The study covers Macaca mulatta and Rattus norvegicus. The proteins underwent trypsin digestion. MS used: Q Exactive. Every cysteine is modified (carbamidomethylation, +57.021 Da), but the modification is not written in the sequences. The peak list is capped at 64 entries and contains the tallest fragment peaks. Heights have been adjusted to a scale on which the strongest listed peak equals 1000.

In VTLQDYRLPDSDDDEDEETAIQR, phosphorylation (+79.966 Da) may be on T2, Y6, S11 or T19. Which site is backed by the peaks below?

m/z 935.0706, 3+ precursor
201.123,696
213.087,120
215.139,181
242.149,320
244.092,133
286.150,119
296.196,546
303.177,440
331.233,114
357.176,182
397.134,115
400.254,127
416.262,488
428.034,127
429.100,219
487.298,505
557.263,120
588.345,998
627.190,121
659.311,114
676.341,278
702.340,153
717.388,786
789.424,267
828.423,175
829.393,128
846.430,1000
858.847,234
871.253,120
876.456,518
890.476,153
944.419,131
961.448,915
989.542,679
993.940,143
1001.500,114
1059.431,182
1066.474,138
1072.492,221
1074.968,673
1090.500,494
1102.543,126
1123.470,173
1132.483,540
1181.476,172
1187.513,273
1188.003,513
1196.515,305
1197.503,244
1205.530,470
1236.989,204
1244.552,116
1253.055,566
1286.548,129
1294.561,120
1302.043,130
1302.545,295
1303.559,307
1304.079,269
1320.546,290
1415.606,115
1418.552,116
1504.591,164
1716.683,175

S11 is the site: VTLQDYRLPDS[Phospho]DDDEDEETAIQR. Ion evidence (b7 at 876.456 and b8 at 989.542) fits S11, not Y6. Agreement with y5 at 588.345, y7 at 846.430 and y8 at 961.448 is found for S11 but not for T19. A modification at S11 accounts for b2 at 201.123, b7 at 876.456 and b8 at 989.542, whereas one at T2 does not.

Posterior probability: 99%
Annotated peaks: 303.18 y2, 416.26 y3, 487.30 y4, 588.35 y5, 717.39 y6, 846.43 y7, 961.45 y8, 1090.50 y9, 1205.53 y10, 1320.55 y11, 1181.48 y19^2+, 1302.04 y21^2+, 201.12 b2, 876.46 b7, 989.54 b8, 286.15 y2-17, 828.42 y7-18, 1072.49 y9-18, 1187.51 y10-18, 1302.55 y11-18, 1418.55 y12-17, 1504.59 y13-98, 1716.68 y15-98, 858.85 y15-98^2+, 1074.97 y18-98^2+, 1132.48 y19-98^2+, 1196.52 y20-98^2+, 1236.99 y20-17^2+, 1253.06 y21-98^2+, 296.20 b3-18, 702.34 b6-18, 213.09 int(PD), 215.14 int(TL), 242.15 int(LQ), 244.09 int(QD), 357.18 int(LQD), 1303.56 y11-18 iso1